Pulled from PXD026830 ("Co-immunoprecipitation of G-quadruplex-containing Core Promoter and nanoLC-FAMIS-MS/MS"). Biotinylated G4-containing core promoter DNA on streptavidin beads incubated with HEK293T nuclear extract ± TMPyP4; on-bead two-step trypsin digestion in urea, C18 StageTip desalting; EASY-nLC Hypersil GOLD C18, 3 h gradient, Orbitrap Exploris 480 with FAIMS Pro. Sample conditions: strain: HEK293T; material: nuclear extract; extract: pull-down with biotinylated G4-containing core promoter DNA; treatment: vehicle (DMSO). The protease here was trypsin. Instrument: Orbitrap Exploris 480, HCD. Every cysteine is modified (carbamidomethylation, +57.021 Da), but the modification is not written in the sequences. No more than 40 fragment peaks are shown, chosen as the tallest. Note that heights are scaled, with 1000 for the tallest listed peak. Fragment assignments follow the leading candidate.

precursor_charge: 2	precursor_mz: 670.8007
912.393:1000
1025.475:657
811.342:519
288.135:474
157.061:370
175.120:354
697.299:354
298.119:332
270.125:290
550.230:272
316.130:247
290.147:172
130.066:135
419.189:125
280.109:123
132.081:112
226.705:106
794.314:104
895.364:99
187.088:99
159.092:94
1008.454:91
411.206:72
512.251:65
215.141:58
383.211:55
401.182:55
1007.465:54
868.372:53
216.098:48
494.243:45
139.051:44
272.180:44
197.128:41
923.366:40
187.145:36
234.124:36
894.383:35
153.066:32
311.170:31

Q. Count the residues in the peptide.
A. It contains 10 residues.

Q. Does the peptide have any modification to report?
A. No.

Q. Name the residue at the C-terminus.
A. Arginine, written R.

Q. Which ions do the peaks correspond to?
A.
175.12 → y1 +R
290.15 → y2 +D
419.19 → y3 +E
550.23 → y4 +M
697.30 → y5 +F
811.34 → y6 +N
912.39 → y7 +T
1025.48 → y8 +L
316.13 → b2 +EW
401.18 → y3-18
794.31 → y6-17
894.38 → y7-18
895.36 → y7-17
1007.47 → y8-18
1008.45 → y8-17
298.12 → b2-18
411.21 → b3-18
512.25 → b4-18
288.14 → a2
187.15 → int(LT-28)
197.13 → int(LT-18)
215.14 → int(LT)
216.10 → int(TN)
159.09 → immonium W

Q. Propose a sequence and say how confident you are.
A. EWLTNFMEDR [very high, 99%]